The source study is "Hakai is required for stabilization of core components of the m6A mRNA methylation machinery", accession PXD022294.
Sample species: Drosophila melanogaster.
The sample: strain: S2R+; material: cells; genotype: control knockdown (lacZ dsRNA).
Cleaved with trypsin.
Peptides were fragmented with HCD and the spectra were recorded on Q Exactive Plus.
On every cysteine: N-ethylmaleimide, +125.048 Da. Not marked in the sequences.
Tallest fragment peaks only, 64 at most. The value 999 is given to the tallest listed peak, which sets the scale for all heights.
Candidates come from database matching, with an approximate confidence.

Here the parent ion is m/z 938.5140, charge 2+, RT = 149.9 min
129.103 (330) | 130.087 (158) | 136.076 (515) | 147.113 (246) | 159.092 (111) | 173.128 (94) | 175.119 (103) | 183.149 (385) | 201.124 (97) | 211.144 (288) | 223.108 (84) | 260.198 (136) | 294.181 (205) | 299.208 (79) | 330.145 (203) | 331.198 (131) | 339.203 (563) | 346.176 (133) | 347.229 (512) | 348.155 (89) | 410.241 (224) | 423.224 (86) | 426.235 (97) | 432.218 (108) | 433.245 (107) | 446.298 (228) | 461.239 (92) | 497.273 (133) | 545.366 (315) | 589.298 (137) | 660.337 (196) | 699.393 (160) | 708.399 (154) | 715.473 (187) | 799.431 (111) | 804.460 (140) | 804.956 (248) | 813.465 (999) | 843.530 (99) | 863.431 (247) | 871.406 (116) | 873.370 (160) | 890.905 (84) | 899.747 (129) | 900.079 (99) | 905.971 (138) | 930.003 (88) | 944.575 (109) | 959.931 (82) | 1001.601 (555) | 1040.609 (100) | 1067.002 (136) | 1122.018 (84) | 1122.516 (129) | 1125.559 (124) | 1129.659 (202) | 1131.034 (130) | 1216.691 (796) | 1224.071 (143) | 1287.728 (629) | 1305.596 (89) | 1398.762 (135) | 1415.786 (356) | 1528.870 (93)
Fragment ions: {"147.113": "y1+ +K", "260.198": "y2+ +L", "347.229": "y3+ +S", "446.298": "y4+ +V", "545.366": "y5+ +V", "715.473": "y7+ +GI", "843.530": "y8+ +Q", "944.575": "y9+ +T", "1001.601": "y10+ +G", "1129.659": "y11+ +Q", "1216.691": "y12+ +S", "1287.728": "y13+ +A", "1415.786": "y14+ +Q", "708.399": "y14++", "1528.870": "y15+ +I", "813.465": "y16++ +P", "348.155": "b3+ +YSP", "461.239": "b4+ +I", "589.298": "b5+ +Q", "660.337": "b6+ +A", "129.103": "y1-H2O+", "130.087": "y1-NH3+", "1398.762": "y14-NH3+", "699.393": "y14-H2O++", "804.460": "y16-H2O++", "804.956": "y16-NH3++", "330.145": "b3-H2O+", "223.108": "a2+", "433.245": "a4+", "930.003": "prec-NH3++", "173.128": "internal SL-CO", "183.149": "internal PI-CO", "201.124": "internal SL", "211.144": "internal PI", "339.203": "internal PIQ", "410.241": "internal PIQA", "426.235": "internal SPIQ", "497.273": "internal PIQAS", "136.076": "Y immonium"}
Assignment: YSPIQASQGTQGIVVSLK [99%]
Formula: C83H138N22O27
Monoisotopic mass: 1875.0102 Da
Precursor error: +1.7 ppm
Explained intensity: 77%
Bond coverage: 15 of 17
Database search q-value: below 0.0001
Protein match: Sponge, isoform E (spg, Q9VAS8)
Protein's organism: Drosophila melanogaster